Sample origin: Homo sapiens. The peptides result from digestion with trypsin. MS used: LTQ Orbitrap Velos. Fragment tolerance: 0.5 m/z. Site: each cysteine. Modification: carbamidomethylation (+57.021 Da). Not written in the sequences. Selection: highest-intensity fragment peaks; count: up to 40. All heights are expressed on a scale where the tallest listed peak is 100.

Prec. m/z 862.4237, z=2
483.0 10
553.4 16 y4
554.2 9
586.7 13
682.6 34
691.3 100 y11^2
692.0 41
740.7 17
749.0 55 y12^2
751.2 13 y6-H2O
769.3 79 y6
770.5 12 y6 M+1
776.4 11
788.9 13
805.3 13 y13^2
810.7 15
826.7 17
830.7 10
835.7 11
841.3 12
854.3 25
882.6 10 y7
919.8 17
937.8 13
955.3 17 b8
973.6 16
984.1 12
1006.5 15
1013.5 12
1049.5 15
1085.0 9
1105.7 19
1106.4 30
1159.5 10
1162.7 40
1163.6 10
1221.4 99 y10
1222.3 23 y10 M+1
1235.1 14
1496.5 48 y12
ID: NLDCPELISEFMKK
Assignment confidence: very strong, 99%
Chemical formula: C75H122N18O24S2; Calculated monoisotopic mass: 1722.8321 Da; Precursor error: +0.4 ppm; Bonds covered: 7 of 13; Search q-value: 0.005; Protein: Chromobox protein homolog 5 (CBX5, P45973); Position in protein: 56-69; Observed mass: 1722.833 Da; Residues the ladder does not order: P5-L7, S9-E10, F11-K14